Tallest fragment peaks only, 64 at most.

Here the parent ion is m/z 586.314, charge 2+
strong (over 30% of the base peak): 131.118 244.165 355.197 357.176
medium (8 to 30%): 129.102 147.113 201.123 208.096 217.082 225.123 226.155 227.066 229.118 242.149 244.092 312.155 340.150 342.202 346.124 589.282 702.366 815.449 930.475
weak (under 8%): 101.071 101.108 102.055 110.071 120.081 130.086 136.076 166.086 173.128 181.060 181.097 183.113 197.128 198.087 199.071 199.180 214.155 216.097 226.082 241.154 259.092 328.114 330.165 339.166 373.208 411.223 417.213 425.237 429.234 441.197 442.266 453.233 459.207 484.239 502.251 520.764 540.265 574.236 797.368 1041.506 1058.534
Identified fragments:
147.113 → y1
244.165 → y2
373.208 → y3
502.251 → y4
589.282 → y5
702.366 → y6
815.449 → y7
930.475 → y8
1058.534 → y9
242.149 → b2
357.176 → b3
129.102 → y1-18
130.086 → y1-17
226.155 → y2-18
355.197 → y3-18
484.239 → y4-18
1041.506 → y9-17
520.764 → y9-18^2
225.123 → b2-17
339.166 → b3-18
340.150 → b3-17
453.233 → b4-17
214.155 → a2
173.128 → internal LS-28
183.113 → internal LS-18
199.071 → internal SE-18
201.123 → internal LS
216.097 → internal QD-28
217.082 → internal SE
229.118 → internal DI
244.092 → internal QD
259.092 → internal EE
312.155 → internal LSE-18
328.114 → internal SEE-18
330.165 → internal LSE
342.202 → internal DIL
346.124 → internal SEE
429.234 → internal DILS
459.207 → internal LSEE
101.071 → imm(Q)
101.108 → imm(K)
102.055 → imm(E)
Leading candidate: IQDILSEEPK
Match confidence: 99%
Alternatives: none
Modified residues: none; Molecular formula: C51H86N12O19; Calculated monoisotopic mass: 1170.6132 Da; Share of listed intensity explained: 80%; Backbone bonds with an ion: 9 of 9; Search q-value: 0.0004; Measured neutral mass: 1170.613 Da; Order not fixed by the main ion series: none

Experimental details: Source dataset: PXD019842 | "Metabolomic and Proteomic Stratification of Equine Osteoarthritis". Sample origin: Equus caballus. Sample details: material: synovial fluid; extract: ProteoMiner depleted. Digestion: trypsin. Data were collected on Q Exactive.